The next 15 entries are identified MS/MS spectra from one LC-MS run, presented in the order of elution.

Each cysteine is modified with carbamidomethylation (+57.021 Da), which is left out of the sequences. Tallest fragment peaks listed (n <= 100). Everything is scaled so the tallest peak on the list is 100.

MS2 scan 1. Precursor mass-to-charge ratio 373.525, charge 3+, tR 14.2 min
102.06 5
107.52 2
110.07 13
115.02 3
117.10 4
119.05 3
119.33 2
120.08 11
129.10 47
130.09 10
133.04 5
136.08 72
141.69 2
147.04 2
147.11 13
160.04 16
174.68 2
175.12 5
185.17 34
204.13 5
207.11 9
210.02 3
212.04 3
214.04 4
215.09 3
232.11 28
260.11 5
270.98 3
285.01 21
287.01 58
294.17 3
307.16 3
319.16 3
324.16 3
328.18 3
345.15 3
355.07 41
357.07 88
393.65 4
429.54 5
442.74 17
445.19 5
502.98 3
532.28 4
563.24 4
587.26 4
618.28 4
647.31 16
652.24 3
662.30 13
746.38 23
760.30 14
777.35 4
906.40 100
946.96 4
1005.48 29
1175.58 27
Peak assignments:
y1 +K	147.11
y4 +RND	532.28
y5 +D	647.31
y5²⁺	324.16
y6 +V	746.38
y7 +C	906.40
y8 +V	1005.48
y1-H2O	129.10
y1-NH3	130.09
y7-NH3²⁺	445.19
a2	185.17
imm. C(cam)	133.04
Match: LVCVDRNDK
Estimated probability: 99%
Alternatives: none
Molecular formula: C45H79N15O16S; Calculated mass: 1117.5550 Da; Measured neutral mass: 1117.553 Da

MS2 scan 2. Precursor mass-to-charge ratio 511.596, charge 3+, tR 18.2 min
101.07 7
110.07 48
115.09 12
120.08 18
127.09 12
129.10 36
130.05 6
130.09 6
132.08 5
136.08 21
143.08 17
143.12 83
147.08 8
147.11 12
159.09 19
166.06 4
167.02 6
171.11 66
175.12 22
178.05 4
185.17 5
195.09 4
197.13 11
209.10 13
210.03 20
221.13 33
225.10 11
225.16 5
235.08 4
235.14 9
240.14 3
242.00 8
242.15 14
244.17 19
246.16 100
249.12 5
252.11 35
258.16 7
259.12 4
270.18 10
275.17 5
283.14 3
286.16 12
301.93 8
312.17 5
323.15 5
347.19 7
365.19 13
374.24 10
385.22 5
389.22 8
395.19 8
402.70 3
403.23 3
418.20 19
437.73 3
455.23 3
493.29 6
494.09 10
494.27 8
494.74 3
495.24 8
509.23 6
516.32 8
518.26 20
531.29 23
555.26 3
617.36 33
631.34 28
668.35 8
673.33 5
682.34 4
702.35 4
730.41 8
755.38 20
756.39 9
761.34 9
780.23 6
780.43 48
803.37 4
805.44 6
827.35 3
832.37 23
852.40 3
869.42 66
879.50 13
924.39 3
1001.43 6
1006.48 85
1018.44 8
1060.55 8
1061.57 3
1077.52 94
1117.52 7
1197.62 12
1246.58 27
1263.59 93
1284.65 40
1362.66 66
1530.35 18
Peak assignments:
y1 +R	175.12
y2 +A	246.16
y4 +GD	418.20
y5 +L	531.29
y6 +H	668.35
y7 +S	755.38
y8 +N	869.42
y9 +H	1006.48
y10 +A	1077.52
y11 +W	1263.59
y12 +V	1362.66
b2 +AV	171.11
b3 +V	270.18
y8-NH3	852.40
y9-H2O²⁺	494.74
y11-NH3	1246.58
y12-NH3²⁺	673.33
a2	143.12
AH internal	209.10
SH internal	225.10
HN internal	252.11
VW-CO internal	258.16
VW internal	286.16
AHN internal	323.15
VVW internal	385.22
WAH internal	395.19
WAHN internal	509.23
imm. H	110.07
imm. W	159.09
Match: AVVWAHNSHLGDAR
Estimated probability: 99%
Alternatives: none
Molecular formula: C67H101N23O19; Calculated mass: 1531.7644 Da; Source protein: Erythromycin esterase (ACA1_188730, L8GSD5); Measured neutral mass: 1531.766 Da

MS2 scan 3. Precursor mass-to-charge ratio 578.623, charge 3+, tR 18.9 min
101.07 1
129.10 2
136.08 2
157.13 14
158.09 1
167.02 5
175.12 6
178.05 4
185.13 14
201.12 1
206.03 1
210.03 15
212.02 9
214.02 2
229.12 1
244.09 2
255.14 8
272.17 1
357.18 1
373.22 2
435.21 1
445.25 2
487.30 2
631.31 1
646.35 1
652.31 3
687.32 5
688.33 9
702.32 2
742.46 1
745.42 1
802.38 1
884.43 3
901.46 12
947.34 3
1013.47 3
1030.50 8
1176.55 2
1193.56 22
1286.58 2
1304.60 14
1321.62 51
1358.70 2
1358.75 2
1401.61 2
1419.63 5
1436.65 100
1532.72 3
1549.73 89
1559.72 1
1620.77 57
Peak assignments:
y1 +R	175.12
y4 +QAA	445.25
y6 +GE	631.31
y9 +GGR	901.46
y10 +E	1030.50
y11 +Y	1193.56
y12 +Q	1321.62
y13 +D	1436.65
y14 +I	1549.73
y15 +A	1620.77
b2 +LA	185.13
y1-NH3	158.09
y9-NH3	884.43
y10-NH3	1013.47
y11-NH3	1176.55
y12-NH3	1304.60
y12-H2O²⁺	652.31
y13-NH3	1419.63
y14-NH3	1532.72
y15-NH3²⁺	802.38
a2	157.13
DQ internal	244.09
IDQ internal	357.18
imm. Q	101.07
imm. Y	136.08
Match: LAIDQYEGGRGEQAAR
Estimated probability: 99%
Alternatives: none
Molecular formula: C72H116N24O26; Calculated mass: 1732.8493 Da; Source protein: Thioredoxin domain containing protein (ACA1_235540, L8H3M5); Measured neutral mass: 1732.847 Da

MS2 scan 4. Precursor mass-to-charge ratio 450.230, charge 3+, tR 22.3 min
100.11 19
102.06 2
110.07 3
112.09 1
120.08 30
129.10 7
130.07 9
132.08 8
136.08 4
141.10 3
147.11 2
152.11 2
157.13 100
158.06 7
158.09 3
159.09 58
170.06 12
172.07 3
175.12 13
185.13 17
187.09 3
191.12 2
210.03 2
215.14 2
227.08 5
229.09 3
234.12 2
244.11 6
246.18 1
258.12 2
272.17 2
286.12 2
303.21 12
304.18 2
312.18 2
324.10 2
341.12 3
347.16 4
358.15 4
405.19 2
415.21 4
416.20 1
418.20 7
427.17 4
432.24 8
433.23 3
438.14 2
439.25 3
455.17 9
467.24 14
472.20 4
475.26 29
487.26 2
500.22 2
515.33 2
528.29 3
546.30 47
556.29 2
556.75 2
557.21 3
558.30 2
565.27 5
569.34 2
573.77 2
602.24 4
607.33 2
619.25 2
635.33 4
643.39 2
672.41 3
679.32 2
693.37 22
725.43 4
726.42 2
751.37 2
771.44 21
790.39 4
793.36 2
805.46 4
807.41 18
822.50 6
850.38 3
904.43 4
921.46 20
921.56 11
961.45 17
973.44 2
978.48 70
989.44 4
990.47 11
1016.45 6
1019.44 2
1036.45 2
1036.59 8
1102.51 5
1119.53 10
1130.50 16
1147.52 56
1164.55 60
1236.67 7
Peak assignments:
y1 +K	147.11
y2 +R	303.21
y2²⁺	152.11
y4 +GD	475.26
y5 +A	546.30
y6 +F	693.37
y7 +N	807.41
y8 +N	921.46
y9 +G	978.48
y10 +W	1164.55
b2 +AI	185.13
y1-H2O	129.10
y5-H2O	528.29
y7-NH3	790.39
y8-NH3	904.43
y9-NH3	961.45
y10-NH3	1147.52
y10-H2O²⁺	573.77
a2	157.13
GN internal	172.07
NN internal	229.09
WG internal	244.11
GNN internal	286.12
WGN internal	358.15
WGNN internal	472.20
imm. R-NH3	112.09
imm. F	120.08
imm. W	159.09
Match: AIWGNNFAGDRK
Estimated probability: 99%
Alternatives: none
Molecular formula: C60H89N19O17; Calculated mass: 1347.6684 Da; Source protein: Peptidase S8 and S53 subtilisin kexin sedolisin, putative (ACA1_223330, L8GSQ9); Measured neutral mass: 1347.668 Da

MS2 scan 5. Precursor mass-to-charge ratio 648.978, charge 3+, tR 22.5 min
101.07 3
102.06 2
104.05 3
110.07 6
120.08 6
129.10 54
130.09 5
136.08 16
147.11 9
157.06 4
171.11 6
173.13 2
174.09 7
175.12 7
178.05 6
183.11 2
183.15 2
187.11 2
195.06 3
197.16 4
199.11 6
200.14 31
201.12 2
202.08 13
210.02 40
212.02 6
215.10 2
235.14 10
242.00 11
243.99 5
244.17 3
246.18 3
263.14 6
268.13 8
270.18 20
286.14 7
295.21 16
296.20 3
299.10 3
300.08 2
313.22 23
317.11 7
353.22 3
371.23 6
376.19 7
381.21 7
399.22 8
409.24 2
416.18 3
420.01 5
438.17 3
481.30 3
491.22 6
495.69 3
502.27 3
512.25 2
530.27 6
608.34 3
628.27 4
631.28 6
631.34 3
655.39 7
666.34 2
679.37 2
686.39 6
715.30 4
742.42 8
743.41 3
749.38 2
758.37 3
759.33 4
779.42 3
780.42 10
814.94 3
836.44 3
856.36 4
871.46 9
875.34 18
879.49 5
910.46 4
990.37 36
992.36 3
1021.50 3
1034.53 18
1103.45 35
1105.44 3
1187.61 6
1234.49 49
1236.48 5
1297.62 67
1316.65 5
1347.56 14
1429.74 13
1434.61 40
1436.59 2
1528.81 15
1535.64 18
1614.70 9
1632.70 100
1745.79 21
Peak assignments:
y1 +R	175.12
y3 +NS	376.19
y4 +D	491.22
y7 +CSH	875.34
y7²⁺	438.17
y8 +D	990.37
y8²⁺	495.69
y9 +I	1103.45
y10 +M	1234.49
y12 +SI	1434.61
y13 +T	1535.64
y14 +P	1632.70
y15 +L	1745.79
b2 +AK	200.14
b3 +L	313.22
y13-H2O²⁺	759.33
y14-H2O	1614.70
b2-NH3	183.11
b3-H2O	295.21
b3-NH3	296.20
PT-CO internal	171.11
SI-CO internal	173.13
NS-CO internal	174.09
PT internal	199.11
SI internal	201.12
NS internal	202.08
PTS-H2O internal	268.13
PTS internal	286.14
DNS-H2O internal	299.10
DNS internal	317.11
LPTS internal	399.22
PTSIM internal	530.27
imm. M	104.05
imm. H	110.07
Match: AKLPTSIMIDCSHDNSR
Estimated probability: 99%
Alternatives: none
Molecular formula: C79H133N25O28S2; Calculated mass: 1943.9193 Da; Source protein: 3-deoxy-7-phosphoheptulonate synthase (ACA1_400380, L8GIG5); Measured neutral mass: 1943.912 Da

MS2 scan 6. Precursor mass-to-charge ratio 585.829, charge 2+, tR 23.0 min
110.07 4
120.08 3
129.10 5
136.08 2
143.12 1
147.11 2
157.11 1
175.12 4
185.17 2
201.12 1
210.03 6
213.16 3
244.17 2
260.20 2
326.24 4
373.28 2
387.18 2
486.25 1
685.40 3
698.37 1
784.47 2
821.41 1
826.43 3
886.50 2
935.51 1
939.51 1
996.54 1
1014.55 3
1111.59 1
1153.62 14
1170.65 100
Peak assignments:
y1 +R	175.12
y8	886.50
y9 +Q	1014.55
b6	698.37
b7 +Q	826.43
b8 +L	939.51
b9 +G	996.54
y1-H2O	157.11
precursor	1170.65
Match: RQWGGLQLGR
Estimated probability: 90%
Alternatives: none
Molecular formula: C51H83N19O13; Calculated mass: 1169.6418 Da; Source protein: 60S ribosomal protein L7a (ACA1_271300, L8GNH8); Measured neutral mass: 1169.643 Da

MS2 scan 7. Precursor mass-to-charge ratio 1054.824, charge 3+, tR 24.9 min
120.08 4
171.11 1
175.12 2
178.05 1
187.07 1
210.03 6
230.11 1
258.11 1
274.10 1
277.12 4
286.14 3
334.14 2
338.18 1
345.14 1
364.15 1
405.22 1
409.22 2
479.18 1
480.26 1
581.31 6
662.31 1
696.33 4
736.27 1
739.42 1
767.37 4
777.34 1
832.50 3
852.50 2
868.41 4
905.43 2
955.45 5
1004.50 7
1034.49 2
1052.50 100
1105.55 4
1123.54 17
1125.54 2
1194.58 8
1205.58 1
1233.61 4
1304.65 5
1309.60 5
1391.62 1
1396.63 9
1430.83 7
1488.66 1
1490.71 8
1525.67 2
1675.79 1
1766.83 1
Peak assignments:
y1 +R	175.12
y2 +Y	338.18
y3 +A	409.22
y4 +A	480.26
y5 +T	581.31
y6 +D	696.33
y7 +A	767.37
y8 +T	868.41
y9 +S	955.45
y10 +P	1052.50
y11 +A	1123.54
y12 +A	1194.58
y13 +D	1309.60
y14 +S	1396.63
y15 +E	1525.67
b2 +VA	171.11
b3 +D	286.14
b6 +FTQ	662.31
b7 +D	777.34
b8 +K	905.43
b9 +V	1004.50
b10 +T	1105.55
b11 +Q	1233.61
b12 +A	1304.65
b14 +GE	1490.71
b16 +FE	1766.83
y10-H2O	1034.49
AD internal	187.07
TQ internal	230.11
AGE internal	258.11
SDA internal	274.10
EF internal	277.12
ADF internal	334.14
TQD internal	345.14
DFT internal	364.15
FESD internal	479.18
imm. F	120.08
Match: VADFTQDKVTQAGEFESDAAPSTADTAAYR
Estimated probability: 99%
Alternatives: none
Molecular formula: C135H204N36O52; Calculated mass: 3161.4425 Da; Measured neutral mass: 3161.450 Da

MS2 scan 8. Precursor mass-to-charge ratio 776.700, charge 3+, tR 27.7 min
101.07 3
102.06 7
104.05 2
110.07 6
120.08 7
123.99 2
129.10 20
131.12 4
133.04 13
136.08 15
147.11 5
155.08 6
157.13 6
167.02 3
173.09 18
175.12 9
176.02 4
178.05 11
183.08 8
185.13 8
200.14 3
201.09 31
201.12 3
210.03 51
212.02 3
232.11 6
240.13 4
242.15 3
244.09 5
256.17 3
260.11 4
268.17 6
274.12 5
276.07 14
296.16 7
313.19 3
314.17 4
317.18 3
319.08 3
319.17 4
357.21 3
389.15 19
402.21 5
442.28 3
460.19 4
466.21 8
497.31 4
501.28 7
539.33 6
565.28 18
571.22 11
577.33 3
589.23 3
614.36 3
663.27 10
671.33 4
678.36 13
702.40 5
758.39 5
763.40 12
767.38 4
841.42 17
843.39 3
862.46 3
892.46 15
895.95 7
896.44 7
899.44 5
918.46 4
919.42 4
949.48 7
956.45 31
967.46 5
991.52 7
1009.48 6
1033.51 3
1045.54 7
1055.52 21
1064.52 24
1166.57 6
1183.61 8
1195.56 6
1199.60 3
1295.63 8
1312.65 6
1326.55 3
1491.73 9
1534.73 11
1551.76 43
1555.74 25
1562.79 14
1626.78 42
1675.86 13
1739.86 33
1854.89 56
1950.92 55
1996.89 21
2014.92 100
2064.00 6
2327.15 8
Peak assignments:
y1 +R	175.12
y3 +GS	319.17
y4 +M[Oxidation]	466.21
y5 +V	565.28
y6 +I	678.36
y7 +Y	841.42
y8 +D	956.45
y9 +V	1055.52
y10 +K	1183.61
y11 +E	1312.65
y13 +NE	1555.74
y14 +A	1626.78
y15 +L	1739.86
y16 +D	1854.89
y17 +C	2014.92
y18²⁺ +I	1064.52
b2 +EA	201.09
b3 +I	314.17
b5 +CD	589.23
y4-CH4SO	402.21
y6-CH4SO	614.36
y8-CH4SO	892.46
y9-CH4SO	991.52
y10-NH3	1166.57
y11-NH3	1295.63
y14-CH4SO	1562.79
y15-CH4SO	1675.86
y17-CH4SO	1950.92
y17-H2O	1996.89
y18-CH4SO	2064.00
b2-H2O	183.08
b3-H2O	296.16
b5-H2O	571.22
a1	102.06
a2	173.09
NE internal	244.09
IC internal	274.12
CD internal	276.07
ICD internal	389.15
AICD internal	460.19
imm. M	104.05
imm. C(cam)	133.04
imm. Y	136.08
Match: EAICDLANEEKVDYIVM[Oxidation]GSR
Estimated probability: 99%
Alternatives: none
Molecular formula: C97H158N26O36S2; Calculated mass: 2327.0773 Da; Source protein: Universal stress domain containing protein (ACA1_174480, L8HHU8); Measured neutral mass: 2327.078 Da
Another precursor seems to contribute: LAATMDSVADSLTTR (2+), giving b2 185.13, b3 256.17, b4 357.21, y5 577.33, y7 763.40, y8 862.46, y11 1195.56

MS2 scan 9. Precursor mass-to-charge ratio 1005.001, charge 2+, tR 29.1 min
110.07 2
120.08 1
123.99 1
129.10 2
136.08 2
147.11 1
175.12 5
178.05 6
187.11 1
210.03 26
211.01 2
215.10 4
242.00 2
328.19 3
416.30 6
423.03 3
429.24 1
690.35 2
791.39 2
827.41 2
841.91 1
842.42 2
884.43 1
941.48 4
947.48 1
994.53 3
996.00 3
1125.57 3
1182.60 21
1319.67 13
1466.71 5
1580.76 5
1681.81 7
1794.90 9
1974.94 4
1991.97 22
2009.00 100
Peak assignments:
y1 +R	175.12
y3 +KL	416.30
y8	994.53
y9 +M	1125.57
y10 +G	1182.60
y11 +H	1319.67
y12 +F	1466.71
y13 +N	1580.76
y14 +T	1681.81
y15 +L	1794.90
y16²⁺ +V	947.48
b2 +DV	215.10
b3 +L	328.19
b4 +T	429.24
b6 +NF	690.35
b7 +H	827.41
b8 +G	884.43
a2	187.11
precursor-H2O²⁺	996.00
precursor	2009.00
imm. H	110.07
imm. F	120.08
Match: DVLTNFHGMNFTTDKLR
Estimated probability: 99%
Alternatives: none
Molecular formula: C88H137N25O27S; Calculated mass: 2007.9836 Da; Source protein: Small ribosomal subunit protein eS1 (ACA1_220040, L8GQT3); Measured neutral mass: 2007.987 Da

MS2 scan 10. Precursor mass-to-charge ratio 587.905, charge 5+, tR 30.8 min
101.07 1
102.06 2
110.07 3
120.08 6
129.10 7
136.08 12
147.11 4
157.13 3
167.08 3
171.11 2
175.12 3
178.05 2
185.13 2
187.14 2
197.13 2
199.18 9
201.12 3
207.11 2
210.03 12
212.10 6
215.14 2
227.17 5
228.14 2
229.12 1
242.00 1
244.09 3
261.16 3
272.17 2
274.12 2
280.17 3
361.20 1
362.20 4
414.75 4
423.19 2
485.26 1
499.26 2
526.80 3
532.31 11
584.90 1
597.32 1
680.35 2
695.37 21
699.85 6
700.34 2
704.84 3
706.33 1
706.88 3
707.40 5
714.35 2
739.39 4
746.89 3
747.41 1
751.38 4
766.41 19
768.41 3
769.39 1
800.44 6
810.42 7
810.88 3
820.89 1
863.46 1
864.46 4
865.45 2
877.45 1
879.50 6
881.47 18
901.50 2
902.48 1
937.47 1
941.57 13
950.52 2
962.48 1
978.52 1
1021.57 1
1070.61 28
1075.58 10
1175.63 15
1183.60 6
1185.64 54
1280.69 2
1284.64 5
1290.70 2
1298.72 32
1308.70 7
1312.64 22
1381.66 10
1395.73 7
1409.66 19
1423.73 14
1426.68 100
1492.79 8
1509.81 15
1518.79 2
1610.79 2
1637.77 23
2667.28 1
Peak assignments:
y1 +R	175.12
y2 +P	272.17
y6²⁺	414.75
y7 +L	941.57
y8 +E	1070.61
y9 +D	1185.64
y10 +I	1298.72
y11²⁺ +N	706.88
y12 +P	1509.81
b2 +NL	228.14
b4 +RD	499.26
b9	1183.60
b10 +E	1312.64
b11 +N	1426.68
b13 +PN	1637.77
y4-NH3	597.32
y8-H2O²⁺	526.80
y11-NH3	1395.73
y12-NH3	1492.79
y12-NH3²⁺	746.89
b7-H2O	937.47
b11-NH3	1409.66
b11-H2O²⁺	704.84
b13-NH3²⁺	810.88
a10	1284.64
LT-CO internal	187.14
LT-H2O internal	197.13
VE-CO internal	201.12
NP internal	212.10
LT internal	215.14
VE internal	229.12
EN internal	244.09
imm. E	102.06
Match: NLRDWNRVEENPNIDELTLWRPR
Estimated probability: 99%
Alternatives: none
Molecular formula: C128H199N41O39; Calculated mass: 2934.4849 Da; Source protein: Hsp20/alpha crystallin superfamily protein (ACA1_209260, L8GXK4); Measured neutral mass: 2934.489 Da

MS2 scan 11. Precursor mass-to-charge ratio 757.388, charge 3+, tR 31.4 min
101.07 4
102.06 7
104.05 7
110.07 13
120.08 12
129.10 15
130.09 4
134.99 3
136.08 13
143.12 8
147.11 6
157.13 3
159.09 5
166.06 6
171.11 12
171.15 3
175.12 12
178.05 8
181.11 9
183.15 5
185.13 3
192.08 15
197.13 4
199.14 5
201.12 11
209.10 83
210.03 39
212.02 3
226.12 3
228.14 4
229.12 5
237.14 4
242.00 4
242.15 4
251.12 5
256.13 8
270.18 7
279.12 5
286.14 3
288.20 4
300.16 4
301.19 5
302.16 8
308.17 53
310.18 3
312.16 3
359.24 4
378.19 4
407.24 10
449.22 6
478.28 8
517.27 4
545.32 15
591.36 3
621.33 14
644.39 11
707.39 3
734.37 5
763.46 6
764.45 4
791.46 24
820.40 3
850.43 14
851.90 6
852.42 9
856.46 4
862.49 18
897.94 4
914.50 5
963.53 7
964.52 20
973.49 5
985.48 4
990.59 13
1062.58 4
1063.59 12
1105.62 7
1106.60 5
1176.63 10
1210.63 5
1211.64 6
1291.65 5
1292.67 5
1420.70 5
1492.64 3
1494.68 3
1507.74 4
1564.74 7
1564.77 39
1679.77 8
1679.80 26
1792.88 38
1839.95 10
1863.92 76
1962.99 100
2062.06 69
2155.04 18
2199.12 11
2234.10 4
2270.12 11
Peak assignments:
y1 +R	175.12
y2 +L	288.20
y3 +A	359.24
y4 +W	545.32
y5 +V	644.39
y6 +F	791.46
y7 +A	862.49
y8 +K	990.59
y9 +D	1105.62
y13	1507.74
y14 +G	1564.77
y15 +D	1679.80
y16 +L	1792.88
y17 +A	1863.92
y18 +V	1962.99
y19 +V	2062.06
y20 +H	2199.12
b2 +AH	209.10
b3 +V	308.17
b4 +V	407.24
b5 +A	478.28
b6 +L	591.36
b9 +DGS	850.43
y18-NH3²⁺	973.49
a2	181.11
VA-CO internal	143.12
AL-CO internal	157.13
VA internal	171.11
VV-CO internal	171.15
AL internal	185.13
VV internal	199.14
LD-CO internal	201.12
LD internal	229.12
HV internal	237.14
VVA internal	270.18
LDG internal	286.14
ALD internal	300.16
imm. E	102.06
imm. H	110.07
imm. F	120.08
imm. W	159.09
Match: AHVVALDGSEDADKAFVWALR
Estimated probability: 99%
Alternatives: none
Molecular formula: C102H156N28O31; Calculated mass: 2269.1491 Da; Source protein: Cyst specific protein, putative (ACA1_050400, L8H3R6); Measured neutral mass: 2269.142 Da

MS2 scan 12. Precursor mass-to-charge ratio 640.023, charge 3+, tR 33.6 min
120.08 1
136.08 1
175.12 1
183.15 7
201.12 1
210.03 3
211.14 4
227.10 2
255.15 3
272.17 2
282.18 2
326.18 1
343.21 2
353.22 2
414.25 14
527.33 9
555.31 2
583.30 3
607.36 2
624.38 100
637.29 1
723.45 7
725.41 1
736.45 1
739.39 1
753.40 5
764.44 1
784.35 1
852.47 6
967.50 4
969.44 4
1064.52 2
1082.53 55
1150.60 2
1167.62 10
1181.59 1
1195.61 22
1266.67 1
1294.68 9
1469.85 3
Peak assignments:
y1 +R	175.12
y2 +P	272.17
y3 +A	343.21
y4 +A	414.25
y5 +L	527.33
y6 +P	624.38
y7 +V	723.45
b5	583.30
b7 +GL	753.40
b8 +V	852.47
b9 +D	967.50
b10 +D	1082.53
b11 +I	1195.61
b12 +V	1294.68
y2-NH3	255.15
y6-NH3	607.36
b10-H2O	1064.52
a5	555.31
a7	725.41
a11	1167.62
PL-CO internal	183.15
PL internal	211.14
PLA internal	282.18
PLAA internal	353.22
imm. F	120.08
Match: IGQFHGLVDDIVPLAAPR
Estimated probability: 99%
Alternatives: none
Molecular formula: C88H140N24O24; Calculated mass: 1917.0472 Da; Source protein: Phosphoribosyltransferase (ACA1_162000, L8GYJ4); Measured neutral mass: 1917.047 Da

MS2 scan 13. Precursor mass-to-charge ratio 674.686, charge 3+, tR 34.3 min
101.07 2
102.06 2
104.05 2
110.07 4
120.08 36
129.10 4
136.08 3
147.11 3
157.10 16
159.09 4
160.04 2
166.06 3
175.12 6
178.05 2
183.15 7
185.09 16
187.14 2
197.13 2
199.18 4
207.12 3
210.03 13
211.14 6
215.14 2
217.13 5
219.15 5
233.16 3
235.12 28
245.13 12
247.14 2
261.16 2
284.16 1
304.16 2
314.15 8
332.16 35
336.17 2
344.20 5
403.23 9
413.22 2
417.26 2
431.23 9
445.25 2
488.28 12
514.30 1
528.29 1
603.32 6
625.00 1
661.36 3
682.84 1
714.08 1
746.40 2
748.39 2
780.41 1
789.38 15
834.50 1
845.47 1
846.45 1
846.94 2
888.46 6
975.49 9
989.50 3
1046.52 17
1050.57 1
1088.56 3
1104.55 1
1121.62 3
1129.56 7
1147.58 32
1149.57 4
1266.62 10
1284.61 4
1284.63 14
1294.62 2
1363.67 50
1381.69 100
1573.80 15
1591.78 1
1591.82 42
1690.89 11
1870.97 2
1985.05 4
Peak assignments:
y1 +R	175.12
y2 +E	304.16
y4 +AL	488.28
y5 +D	603.32
y6 +W	789.38
y7 +V	888.46
y8 +S	975.49
y9 +A	1046.52
y10 +T	1147.58
y11 +H	1284.63
y12 +P	1381.69
y14 +PL	1591.82
y15 +V	1690.89
b2 +SP	185.09
b3 +F	332.16
b4 +V	431.23
y10-H2O	1129.56
y11-H2O	1266.62
y12-H2O	1363.67
y14-H2O	1573.80
b3-H2O	314.15
b4-H2O	413.22
a2	157.10
a4	403.23
PL-CO internal	183.15
VP internal	197.13
PH-CO internal	207.12
PL internal	211.14
PF-CO internal	217.13
FV-CO internal	219.15
PH internal	235.12
PF internal	245.13
FV internal	247.14
PHT internal	336.17
PFV internal	344.20
PLPH internal	445.25
imm. E	102.06
imm. H	110.07
imm. F	120.08
imm. W	159.09
Match: SPFVPLPHTASVWDALER
Estimated probability: 99%
Alternatives: none
Molecular formula: C94H140N24O26; Calculated mass: 2021.0371 Da; Source protein: CBS domain containing protein (ACA1_113600, L8H4A7); Measured neutral mass: 2021.036 Da

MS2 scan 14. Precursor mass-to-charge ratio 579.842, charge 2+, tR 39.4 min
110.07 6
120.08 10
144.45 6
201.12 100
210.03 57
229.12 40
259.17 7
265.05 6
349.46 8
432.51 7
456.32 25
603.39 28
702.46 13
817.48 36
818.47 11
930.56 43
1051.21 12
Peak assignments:
y4	456.32
y5 +F	603.39
y6 +V	702.46
y7 +D	817.48
y8 +L	930.56
b2 +DI	229.12
a2	201.12
imm. F	120.08
Match: DILDVFPLVK
Estimated probability: 99%
Alternatives: none
Molecular formula: C56H91N11O15; Calculated mass: 1157.6696 Da; Source protein: Tetratricopeptide repeat domain containing protein (ACA1_094400, L8GIF5); Measured neutral mass: 1157.669 Da

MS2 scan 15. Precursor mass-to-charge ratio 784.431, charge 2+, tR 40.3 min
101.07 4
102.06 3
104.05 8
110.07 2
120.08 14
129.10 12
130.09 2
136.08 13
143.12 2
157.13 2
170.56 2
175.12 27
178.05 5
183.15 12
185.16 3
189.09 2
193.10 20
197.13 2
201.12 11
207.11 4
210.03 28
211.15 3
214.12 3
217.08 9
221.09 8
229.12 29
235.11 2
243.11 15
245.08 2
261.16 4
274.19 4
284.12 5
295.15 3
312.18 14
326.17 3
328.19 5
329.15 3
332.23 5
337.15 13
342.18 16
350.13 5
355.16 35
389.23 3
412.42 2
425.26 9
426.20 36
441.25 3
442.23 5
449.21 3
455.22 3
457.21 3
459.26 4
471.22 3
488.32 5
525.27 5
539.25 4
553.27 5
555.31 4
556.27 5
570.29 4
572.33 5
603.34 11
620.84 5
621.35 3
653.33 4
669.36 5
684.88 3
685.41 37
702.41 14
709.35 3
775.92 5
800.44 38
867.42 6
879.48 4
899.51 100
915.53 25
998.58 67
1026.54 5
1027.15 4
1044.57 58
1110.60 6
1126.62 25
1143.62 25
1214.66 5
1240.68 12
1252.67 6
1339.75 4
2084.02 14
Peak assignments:
y1 +R	175.12
y2 +H	312.18
y3 +L	425.26
y4 +F	572.33
y5 +L	685.41
y6 +D	800.44
y7 +V	899.51
y8 +V	998.58
y9 +Q	1126.62
y10 +N	1240.68
y10²⁺	620.84
y11 +V	1339.75
b2 +ID	229.12
b3 +V	328.19
b4 +N	442.23
b5 +Q	570.29
b6 +V	669.36
b10	1143.62
y2-NH3	295.15
y4-NH3	555.31
y7-H2O²⁺	441.25
b5-NH3	553.27
a2	201.12
precursor-NH3²⁺	775.92
VN internal	214.12
NQ internal	243.11
LF internal	261.16
DVN internal	329.15
VNQ internal	342.18
DVNQ internal	457.21
imm. Q	101.07
imm. H	110.07
imm. F	120.08
Match: IDVNQVVDLFLHR
Estimated probability: 99%
Alternatives: none
Molecular formula: C71H114N20O20; Calculated mass: 1566.8518 Da; Source protein: Clathrin heavy chain (ACA1_167070, L8H0U7); Measured neutral mass: 1566.847 Da

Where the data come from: This sample is of Acanthamoeba castellanii str. Neff origin. Conditions of this sample: strain: Neff; material: purified mature cyst walls. Cleaved with trypsin.